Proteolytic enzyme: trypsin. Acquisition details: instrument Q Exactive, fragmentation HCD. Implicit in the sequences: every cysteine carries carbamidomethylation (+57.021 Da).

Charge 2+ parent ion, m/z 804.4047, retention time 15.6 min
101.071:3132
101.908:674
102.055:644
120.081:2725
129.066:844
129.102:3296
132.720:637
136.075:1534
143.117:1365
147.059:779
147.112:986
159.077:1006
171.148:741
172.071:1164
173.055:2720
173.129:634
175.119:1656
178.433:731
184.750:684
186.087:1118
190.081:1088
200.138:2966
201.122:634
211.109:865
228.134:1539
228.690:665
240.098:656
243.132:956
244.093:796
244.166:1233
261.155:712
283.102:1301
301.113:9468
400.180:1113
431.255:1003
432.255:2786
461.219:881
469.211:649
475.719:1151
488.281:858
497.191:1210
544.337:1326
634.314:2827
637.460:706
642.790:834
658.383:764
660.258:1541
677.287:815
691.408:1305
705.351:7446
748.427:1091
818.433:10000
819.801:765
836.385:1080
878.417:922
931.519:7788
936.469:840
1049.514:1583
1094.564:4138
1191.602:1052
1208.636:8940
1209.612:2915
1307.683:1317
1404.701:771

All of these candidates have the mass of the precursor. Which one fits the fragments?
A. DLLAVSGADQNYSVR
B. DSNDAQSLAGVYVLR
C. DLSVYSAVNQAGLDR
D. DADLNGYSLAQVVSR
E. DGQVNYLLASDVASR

Result: E, DGQVNYLLASDVASR. Number of matched b and y ions: 1 for A, 1 for B, 1 for C, 1 for D and 11 for E.

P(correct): 0.99
Peak annotations:
175.119 → y1
432.255 → y4
634.314 → y6
705.351 → y7
818.433 → y8
931.519 → y9
1307.683 → y12
173.055 → b2
301.113 → b3
400.180 → b4
677.287 → b6
1191.602 → y11-NH3
283.102 → b3-H2O
660.258 → b6-NH3
159.077 → int AS
186.087 → int GQ
200.138 → int QV-CO
228.134 → int QV
101.071 → imm(Q)
136.075 → imm(Y)